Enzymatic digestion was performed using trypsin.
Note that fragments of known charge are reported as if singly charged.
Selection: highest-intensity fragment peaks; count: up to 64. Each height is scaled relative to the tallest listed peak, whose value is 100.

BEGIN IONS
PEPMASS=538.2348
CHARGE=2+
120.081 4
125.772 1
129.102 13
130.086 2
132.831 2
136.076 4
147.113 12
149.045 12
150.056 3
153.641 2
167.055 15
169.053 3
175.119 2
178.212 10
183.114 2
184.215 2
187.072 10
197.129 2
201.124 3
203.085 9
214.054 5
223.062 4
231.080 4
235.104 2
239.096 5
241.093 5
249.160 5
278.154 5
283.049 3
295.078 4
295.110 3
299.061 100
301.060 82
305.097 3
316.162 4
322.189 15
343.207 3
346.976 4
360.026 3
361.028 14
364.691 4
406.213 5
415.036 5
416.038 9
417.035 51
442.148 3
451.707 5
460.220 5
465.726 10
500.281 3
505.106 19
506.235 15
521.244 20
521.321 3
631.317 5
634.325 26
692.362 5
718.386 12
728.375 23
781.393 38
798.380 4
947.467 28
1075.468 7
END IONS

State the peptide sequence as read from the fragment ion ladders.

With m/z 538.2348 and charge 2+, the precursor has a neutral mass of 1074.455 Da.

Beginning at water plus a proton (19.018), read the y ions from the C-terminus:
y1 147.113: +128.095 = K
y2 278.154: +131.041 = M
y3 406.213: +128.059 = Q
y4 521.244: +115.031 = D
y5 634.325: +113.081 = L/I
y6 781.393: +147.068 = F
From the final y ion to the full peptide (MH+): 294.07 = a mass that would fit M(+15.99) + M(+15.99)

b ladder, starting at 1.007 for a proton, read from the N-terminus:
b2 295.078: +294.071 = a mass that would fit M(+15.99) + M(+15.99)
b3 442.148: +147.070 = F

The steps fix (294.071 Da)FLDQMK, where a mass stands for residues that they leave open. L = Leu or Ile.

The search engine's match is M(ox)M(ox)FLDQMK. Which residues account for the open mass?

294.071: M(ox)M(ox), 294.071 by calculation
Whole peptide: calculated 1074.455 Da, measured 1074.455.

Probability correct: 99%
Assigned peaks: 781.393 (y6), 634.325 (y5), 521.244 (y4), 506.235 (prec-CH4SO++), 129.102 (y1-H2O), 147.113 (y1), 1075.468 (prec), 406.213 (y3), 278.154 (y2), 231.080 (b2-CH4SO), 295.078 (b2), 120.081 (immonium F), 442.148 (b3), 130.086 (y1-NH3)